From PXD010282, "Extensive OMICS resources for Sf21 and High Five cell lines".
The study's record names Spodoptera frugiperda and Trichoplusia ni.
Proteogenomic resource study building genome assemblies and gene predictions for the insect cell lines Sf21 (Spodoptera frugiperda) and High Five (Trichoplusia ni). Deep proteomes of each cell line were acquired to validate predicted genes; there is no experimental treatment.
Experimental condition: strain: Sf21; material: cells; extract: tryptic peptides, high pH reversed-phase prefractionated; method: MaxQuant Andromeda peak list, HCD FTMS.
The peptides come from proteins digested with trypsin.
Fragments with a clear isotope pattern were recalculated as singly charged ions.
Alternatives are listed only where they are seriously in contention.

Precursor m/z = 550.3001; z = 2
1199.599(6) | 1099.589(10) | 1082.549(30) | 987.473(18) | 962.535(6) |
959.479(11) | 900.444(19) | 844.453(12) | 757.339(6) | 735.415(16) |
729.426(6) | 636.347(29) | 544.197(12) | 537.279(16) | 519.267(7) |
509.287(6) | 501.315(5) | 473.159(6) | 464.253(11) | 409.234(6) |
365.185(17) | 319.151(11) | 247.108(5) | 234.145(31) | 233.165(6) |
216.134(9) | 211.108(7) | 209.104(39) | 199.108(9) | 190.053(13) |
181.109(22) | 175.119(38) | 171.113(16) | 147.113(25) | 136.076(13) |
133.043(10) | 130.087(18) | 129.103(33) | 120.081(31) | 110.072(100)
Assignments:
imm. H: 110.072
y1-H2O: 129.103
y1-NH3: 130.087
y1: 147.113
a2: 181.109
b2: 209.104
y2-H2O: 216.134
y2: 234.145
b3-H2O: 319.151
y3: 365.185
y4: 464.253
a5: 509.287
b5-H2O: 519.267
b5: 537.279
b6: 636.347
b7: 735.415
y9: 962.535
prec: 1099.589
Top candidate: HAQSLVVMSK (0.99)
Modified residues: none | Elemental formula: C47H82N14O14S | Calculated monoisotopic mass: 1098.5856 Da | Precursor mass error: +0.1 ppm | Explained intensity: 59% | Bond coverage: 7 of 9 | Protein's organism: Spodoptera frugiperda | Observed mass: 1098.586 Da | Order taken from the database: Q3-L5